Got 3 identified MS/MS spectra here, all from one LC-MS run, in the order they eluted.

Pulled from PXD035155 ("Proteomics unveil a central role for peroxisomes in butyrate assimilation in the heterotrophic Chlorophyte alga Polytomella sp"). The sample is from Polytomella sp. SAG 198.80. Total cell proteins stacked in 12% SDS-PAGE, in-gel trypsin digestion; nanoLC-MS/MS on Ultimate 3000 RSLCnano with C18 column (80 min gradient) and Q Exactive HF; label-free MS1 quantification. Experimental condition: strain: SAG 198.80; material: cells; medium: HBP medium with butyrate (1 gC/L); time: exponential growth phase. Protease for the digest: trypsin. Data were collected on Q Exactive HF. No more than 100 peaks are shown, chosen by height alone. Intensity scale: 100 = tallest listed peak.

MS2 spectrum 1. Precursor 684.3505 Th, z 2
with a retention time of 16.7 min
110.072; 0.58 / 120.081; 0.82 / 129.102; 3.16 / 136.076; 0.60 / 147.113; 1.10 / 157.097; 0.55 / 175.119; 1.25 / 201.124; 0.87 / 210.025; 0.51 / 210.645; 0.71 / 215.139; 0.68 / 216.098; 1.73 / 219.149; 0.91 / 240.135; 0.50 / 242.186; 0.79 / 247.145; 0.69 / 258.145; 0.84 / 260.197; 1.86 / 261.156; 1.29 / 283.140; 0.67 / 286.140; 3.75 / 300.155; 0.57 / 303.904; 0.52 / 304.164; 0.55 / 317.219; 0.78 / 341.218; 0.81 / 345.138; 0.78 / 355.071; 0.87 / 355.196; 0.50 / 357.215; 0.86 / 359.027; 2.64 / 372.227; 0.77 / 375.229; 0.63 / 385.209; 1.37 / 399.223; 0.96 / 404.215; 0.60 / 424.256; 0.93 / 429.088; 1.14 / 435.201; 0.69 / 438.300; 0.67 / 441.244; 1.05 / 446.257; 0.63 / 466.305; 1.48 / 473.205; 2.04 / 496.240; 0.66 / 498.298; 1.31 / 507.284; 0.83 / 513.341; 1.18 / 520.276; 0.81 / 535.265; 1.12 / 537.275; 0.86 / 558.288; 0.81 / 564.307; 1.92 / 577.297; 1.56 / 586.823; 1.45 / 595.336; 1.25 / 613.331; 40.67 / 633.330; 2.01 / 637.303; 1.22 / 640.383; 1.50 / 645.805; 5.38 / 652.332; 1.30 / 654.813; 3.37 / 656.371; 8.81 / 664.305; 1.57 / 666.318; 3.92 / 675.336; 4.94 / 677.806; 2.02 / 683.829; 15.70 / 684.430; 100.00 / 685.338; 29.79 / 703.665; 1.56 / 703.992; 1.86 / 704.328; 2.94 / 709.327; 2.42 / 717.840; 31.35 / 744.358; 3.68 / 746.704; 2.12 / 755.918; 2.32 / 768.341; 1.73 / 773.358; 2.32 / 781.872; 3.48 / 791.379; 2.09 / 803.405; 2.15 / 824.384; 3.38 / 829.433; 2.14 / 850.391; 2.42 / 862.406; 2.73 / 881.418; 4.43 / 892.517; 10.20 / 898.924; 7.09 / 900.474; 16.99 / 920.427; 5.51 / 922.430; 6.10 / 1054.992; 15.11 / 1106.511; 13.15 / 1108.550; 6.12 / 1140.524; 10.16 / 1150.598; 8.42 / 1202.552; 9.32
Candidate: SQEEPLHVADLK with an M+2 precursor
Confidence: 90%
Not ruled out: none found
Mods: none
Molecular formula: C59H96N16O21
From protein: ATP adenylyltransferase (PPAR00522_LOCUS15695, A0A7S0YL58)
Order taken from the database: S1-Q2, P5-V8
What each peak is:
mz,ion
1106.511,b10
892.517,y8
1202.552,b11-NH3
1150.598,y10
920.427,b8
666.318,b6-H2O
129.102,y1-H2O
260.197,y2
216.098,b2
147.113,y1
357.215,y3-H2O
242.186,y2-H2O
345.138,b3
496.240,b9++
375.229,y3
446.257,y4
110.072,H immonium

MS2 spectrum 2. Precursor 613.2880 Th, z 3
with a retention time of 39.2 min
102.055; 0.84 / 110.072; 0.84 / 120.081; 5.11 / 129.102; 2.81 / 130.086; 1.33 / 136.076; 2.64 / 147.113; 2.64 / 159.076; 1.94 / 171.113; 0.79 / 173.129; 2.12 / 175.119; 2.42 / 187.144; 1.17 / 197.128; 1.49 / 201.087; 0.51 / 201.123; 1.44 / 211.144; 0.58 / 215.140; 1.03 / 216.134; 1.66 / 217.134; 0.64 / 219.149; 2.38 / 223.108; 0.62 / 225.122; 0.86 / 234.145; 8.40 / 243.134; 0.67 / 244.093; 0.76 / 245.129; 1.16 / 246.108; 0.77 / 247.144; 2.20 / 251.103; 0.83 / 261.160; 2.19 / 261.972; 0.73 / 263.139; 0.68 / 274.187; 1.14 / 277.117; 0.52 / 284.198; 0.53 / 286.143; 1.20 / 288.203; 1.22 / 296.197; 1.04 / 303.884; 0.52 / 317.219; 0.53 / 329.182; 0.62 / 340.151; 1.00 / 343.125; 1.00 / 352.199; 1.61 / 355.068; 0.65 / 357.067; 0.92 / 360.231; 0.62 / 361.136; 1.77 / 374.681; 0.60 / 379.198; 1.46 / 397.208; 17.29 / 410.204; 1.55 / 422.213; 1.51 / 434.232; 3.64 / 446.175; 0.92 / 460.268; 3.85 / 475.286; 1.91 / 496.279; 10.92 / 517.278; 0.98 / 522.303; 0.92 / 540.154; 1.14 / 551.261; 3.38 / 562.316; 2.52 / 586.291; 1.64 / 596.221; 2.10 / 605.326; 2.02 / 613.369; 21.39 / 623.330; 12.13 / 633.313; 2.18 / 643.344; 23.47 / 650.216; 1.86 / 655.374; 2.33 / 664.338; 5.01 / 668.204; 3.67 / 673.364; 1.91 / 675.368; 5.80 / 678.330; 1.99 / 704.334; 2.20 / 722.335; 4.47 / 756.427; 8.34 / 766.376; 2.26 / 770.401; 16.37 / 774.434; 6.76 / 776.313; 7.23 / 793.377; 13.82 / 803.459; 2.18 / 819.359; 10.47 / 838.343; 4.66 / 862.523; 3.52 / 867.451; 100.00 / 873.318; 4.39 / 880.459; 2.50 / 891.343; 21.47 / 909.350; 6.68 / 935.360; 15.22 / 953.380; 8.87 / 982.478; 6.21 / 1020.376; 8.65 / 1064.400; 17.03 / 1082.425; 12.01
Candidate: QLQTIDDDELFVYSK and an aluminium ion in place of three protons (+23.958 Da), position not fixed by the fragments
Confidence: 90%
Not ruled out: none found
From protein: pyridoxal 5'-phosphate synthase (glutamine hydrolyzing) (PPAR00522_LOCUS1067, A0A7S0UN04)
What each peak is:
mz,ion
867.451,y7-H2O
643.344,y5
397.208,y3
1064.400,b9-H2O
935.360,b8-H2O
1082.425,b9
496.279,y4
953.380,b8
234.145,y2
756.427,y6
982.478,y8-H2O
120.081,F immonium
838.343,b7
434.232,y7-H2O++
129.102,y1-H2O
147.113,y1
136.076,Y immonium
219.149,int. FV-CO
247.144,int. FV
261.160,int. LF
216.134,y2-H2O
352.199,b3-H2O
410.204,int. FVY
197.128,int. TI-H2O
379.198,y3-H2O
130.086,y1-NH3
187.144,int. TI-CO
215.140,int. TI
225.122,b2-NH3
102.055,E immonium
251.103,int. YS
263.139,int. VY
243.134,int. EL
223.108,int. YS-CO
360.231,int. LFV

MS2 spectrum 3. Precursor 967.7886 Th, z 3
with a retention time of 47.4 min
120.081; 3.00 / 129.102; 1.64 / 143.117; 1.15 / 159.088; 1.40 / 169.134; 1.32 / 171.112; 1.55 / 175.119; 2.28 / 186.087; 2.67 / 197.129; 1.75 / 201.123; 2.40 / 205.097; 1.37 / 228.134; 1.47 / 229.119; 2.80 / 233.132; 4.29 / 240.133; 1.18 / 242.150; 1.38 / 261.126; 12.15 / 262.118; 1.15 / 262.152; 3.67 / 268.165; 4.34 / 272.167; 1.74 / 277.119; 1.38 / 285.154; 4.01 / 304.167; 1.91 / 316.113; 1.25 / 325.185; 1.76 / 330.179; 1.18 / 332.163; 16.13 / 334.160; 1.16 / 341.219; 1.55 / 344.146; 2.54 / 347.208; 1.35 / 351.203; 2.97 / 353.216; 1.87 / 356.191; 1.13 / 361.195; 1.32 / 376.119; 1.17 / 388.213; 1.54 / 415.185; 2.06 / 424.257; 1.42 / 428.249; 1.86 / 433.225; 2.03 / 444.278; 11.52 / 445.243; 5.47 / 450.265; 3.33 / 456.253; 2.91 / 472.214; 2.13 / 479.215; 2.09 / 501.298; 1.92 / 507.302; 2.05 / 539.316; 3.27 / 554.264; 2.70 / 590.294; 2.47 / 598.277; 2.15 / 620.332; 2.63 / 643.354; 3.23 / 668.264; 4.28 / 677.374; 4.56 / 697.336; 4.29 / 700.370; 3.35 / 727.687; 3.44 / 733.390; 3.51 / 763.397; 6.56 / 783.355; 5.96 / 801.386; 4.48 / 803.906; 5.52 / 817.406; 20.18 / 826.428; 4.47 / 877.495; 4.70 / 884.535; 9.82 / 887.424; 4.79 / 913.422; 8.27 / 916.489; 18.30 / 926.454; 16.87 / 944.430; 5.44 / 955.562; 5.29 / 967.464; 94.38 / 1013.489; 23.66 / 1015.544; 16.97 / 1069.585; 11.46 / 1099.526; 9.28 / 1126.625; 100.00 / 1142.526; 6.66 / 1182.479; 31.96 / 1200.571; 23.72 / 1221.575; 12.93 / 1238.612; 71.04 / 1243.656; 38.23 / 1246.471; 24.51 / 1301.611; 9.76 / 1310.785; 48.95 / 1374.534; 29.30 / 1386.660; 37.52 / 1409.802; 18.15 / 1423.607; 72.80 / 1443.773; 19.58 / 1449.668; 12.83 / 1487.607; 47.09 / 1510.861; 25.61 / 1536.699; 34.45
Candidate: VEDAEFEEDEVYSIDIVVSSGEGKPR with an M+3 precursor
Confidence: 85%
Not ruled out: none found
Mods: none
Molecular formula: C125H192N30O49
From protein: Peptidase M24 domain-containing protein (PPAR00522_LOCUS16240, A0A7S0V915)
Order taken from the database: V1-E2, E5-Y12, S13-I14, D15-I16, G21-K24
What each peak is:
mz,ion
1243.656,y12
817.406,y8
1443.773,y14
916.489,y9
1015.544,y10
285.154,y5-NH3++
643.354,y6
120.081,F immonium
229.119,b2
344.146,b3
201.123,a2
175.119,y1
415.185,b4
272.167,y2